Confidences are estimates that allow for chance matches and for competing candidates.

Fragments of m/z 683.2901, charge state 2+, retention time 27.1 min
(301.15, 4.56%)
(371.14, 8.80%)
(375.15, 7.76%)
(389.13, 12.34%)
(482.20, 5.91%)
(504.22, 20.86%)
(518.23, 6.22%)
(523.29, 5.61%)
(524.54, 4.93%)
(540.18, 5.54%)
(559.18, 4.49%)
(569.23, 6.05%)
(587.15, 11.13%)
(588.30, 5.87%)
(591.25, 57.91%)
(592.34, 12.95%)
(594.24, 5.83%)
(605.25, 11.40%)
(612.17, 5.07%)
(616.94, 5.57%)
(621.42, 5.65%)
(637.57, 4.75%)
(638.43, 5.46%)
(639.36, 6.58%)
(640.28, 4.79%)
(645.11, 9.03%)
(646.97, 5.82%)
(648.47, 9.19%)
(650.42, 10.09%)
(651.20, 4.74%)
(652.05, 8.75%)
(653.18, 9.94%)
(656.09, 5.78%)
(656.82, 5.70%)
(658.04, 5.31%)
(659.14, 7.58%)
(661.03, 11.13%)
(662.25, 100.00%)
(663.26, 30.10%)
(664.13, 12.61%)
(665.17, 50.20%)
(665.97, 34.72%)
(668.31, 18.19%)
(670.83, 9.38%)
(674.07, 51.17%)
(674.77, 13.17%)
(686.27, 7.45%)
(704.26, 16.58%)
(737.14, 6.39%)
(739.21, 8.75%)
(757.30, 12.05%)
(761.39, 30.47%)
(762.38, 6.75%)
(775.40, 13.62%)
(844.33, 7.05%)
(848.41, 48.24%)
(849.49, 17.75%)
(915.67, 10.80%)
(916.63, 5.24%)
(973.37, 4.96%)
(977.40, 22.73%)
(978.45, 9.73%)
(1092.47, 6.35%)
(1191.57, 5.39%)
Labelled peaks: 375.15 is y3 +AER, 504.22 is y4 +E, 591.25 is y5 +S, 662.25 is y6 +A, 761.39 is y7 +V, 848.41 is y8 +S, 977.40 is y9 +E, 1092.47 is y10 +D, 389.13 is b4, 518.23 is b5 +E, 605.25 is b6 +S, 704.26 is b7 +V, 775.40 is b8 +A, 1191.57 is b12, 371.14 is b4-H2O, 587.15 is b6-H2O, 686.27 is b7-H2O, 757.30 is b8-H2O, 844.33 is b9-H2O, 973.37 is b10-H2O, 674.07 is p-H2O++, 592.34 is y5 iso1, 663.26 is y6 iso1, 762.38 is y7 iso1, 849.49 is y8 iso1, 978.45 is y9 iso1
Likeliest peptide: N[Deamidated]GTDESVASEAER
Reliability: very strong, 98%
Molecular formula: C52H84N16O27
Calculated mass: 1364.5692 Da
Matched intensity: 61%
Backbone bonds with an ion: 9 of 12
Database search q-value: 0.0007
Neutral mass: 1364.566 Da

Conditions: Sample origin: Haloferax volcanii. Conditions of this sample: strain: H66; genotype: wild type; material: cells; extract: cytosolic fraction; medium: Hv-Ca medium with uracil; time: exponential phase (OD650 0.6-0.74). Proteolytic enzyme: trypsin. The instrument was LTQ Orbitrap Velos, and the fragmentation method was CID. Fragment masses are of low resolution, good to about 0.5 m/z.